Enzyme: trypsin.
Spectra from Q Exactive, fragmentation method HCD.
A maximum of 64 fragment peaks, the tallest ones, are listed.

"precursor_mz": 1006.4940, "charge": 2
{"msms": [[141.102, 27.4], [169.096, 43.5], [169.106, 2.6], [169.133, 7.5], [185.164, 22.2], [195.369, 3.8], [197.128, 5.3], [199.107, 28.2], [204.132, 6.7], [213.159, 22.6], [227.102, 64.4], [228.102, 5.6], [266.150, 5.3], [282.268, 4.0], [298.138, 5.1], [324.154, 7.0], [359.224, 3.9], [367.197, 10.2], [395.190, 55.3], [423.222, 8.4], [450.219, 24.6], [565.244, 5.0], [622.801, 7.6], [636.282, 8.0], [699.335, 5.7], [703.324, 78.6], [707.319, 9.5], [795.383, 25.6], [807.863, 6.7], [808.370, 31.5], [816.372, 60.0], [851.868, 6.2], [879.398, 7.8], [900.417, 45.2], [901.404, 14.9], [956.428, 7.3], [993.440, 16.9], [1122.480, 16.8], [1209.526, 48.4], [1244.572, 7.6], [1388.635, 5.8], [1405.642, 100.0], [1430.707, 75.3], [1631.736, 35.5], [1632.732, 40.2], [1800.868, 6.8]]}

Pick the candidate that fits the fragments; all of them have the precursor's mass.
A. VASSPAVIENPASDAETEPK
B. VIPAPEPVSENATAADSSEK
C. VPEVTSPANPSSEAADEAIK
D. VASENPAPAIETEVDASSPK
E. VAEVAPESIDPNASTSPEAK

B, namely VIPAPEPVSENATAADSSEK. b and y ions matched in the spectrum: 0 for A, 15 for B, 1 for C, 0 for D and 0 for E.

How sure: 99%
Identified fragments:
141.102 internal PA-CO
169.096 internal PA
169.133 internal PV-CO
185.164 a2
197.128 internal PV
199.107 internal PE-CO
213.159 b2
227.102 internal PE
266.150 internal PAP
298.138 internal APE
324.154 internal PEP
395.190 internal PAPE
423.222 internal PEPV
450.219 y4
565.244 y5
636.282 y6
703.324 y14++
707.319 y7
807.863 y16-NH3++
808.370 y8
816.372 y16++
879.398 y9
900.417 y18++
993.440 y10
1122.480 y11
1209.526 y12
1405.642 y14
1430.707 b15-NH3
1631.736 y16
1632.732 y16 iso1